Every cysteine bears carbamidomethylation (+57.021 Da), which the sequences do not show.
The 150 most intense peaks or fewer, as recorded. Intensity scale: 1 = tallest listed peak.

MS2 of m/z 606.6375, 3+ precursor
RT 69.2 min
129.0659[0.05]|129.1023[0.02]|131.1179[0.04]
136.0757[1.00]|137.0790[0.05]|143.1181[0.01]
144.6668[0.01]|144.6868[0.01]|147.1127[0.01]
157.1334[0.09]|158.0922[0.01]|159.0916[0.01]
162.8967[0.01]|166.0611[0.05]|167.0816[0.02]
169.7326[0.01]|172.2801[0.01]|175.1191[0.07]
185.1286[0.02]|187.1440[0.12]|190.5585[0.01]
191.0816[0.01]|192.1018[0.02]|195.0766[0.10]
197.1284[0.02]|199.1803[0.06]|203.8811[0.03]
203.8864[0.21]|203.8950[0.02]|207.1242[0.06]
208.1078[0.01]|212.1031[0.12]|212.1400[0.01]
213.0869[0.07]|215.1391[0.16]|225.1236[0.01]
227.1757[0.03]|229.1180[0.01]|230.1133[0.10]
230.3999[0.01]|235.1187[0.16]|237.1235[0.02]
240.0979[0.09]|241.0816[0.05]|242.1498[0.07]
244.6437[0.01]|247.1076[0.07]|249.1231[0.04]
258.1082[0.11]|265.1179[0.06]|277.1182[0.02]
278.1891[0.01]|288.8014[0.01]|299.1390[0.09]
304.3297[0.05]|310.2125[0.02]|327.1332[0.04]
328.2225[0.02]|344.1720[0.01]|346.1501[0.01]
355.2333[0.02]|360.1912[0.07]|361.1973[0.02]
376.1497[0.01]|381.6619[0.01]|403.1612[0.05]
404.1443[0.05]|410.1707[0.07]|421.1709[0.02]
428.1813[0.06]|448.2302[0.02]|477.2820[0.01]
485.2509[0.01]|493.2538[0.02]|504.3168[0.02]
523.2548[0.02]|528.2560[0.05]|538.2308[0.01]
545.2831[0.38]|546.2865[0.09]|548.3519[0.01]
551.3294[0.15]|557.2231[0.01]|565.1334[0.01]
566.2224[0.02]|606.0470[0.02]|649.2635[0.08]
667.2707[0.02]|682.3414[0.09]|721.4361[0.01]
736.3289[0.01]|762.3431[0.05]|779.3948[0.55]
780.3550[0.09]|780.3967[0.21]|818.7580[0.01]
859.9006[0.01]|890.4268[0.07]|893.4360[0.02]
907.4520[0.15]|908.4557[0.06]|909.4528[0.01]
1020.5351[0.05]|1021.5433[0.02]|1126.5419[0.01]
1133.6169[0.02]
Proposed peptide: QEYYTLIQPHPSWR
Certainty: confident
Monoisotopic mass: 1816.8897 Da | Precursor error: +0.6 ppm | Intensity explained: 73% | Backbone bonds with an ion: 10 of 13 | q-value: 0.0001 | Order not fixed by the main ion series: Q1-E2, Y4-T5, S12-W13
Interpreted peaks:
imm Y: 136.0757
imm Y+i: 137.0790
y1-NH3: 158.0922
imm W: 159.0916
y1: 175.1191
internal TL-CO: 187.1440
internal TL-H2O: 197.1284
internal LI-CO: 199.1803
internal PH-CO: 207.1242
internal TL: 215.1391
internal LI: 227.1757
a2: 230.1133
internal PH: 235.1187
internal YT-CO: 237.1235
b2-H2O: 240.0979
b2-NH3: 241.0816
internal IQ: 242.1498
internal YT-H2O: 247.1076
b2: 258.1082
internal YT: 265.1179
internal YY-CO: 299.1390
internal TLI-H2O: 310.2125
internal YY: 327.1332
internal TLI: 328.2225
y2-NH3: 344.1720
internal LIQ: 355.2333
b3-H2O: 403.1612
b3-NH3: 404.1443
internal YYT-H2O: 410.1707
b3: 421.1709
internal YYT: 428.1813
y3: 448.2302
y4-NH3: 528.2560
y4: 545.2831
y4+i: 546.2865
internal EYYT: 557.2231
b4-H2O: 566.2224
b5-H2O: 667.2707
y5: 682.3414
y6: 779.3948
b6-H2O: 780.3550
y6+i: 780.3967
y7-NH3: 890.4268
b7-H2O: 893.4360
y7: 907.4520
y7+i: 908.4557
p(2+): 909.4528
y8: 1020.5351
y8+i: 1021.5433
y9: 1133.6169

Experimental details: Protein digestion was performed with trypsin. Measured on Q Exactive.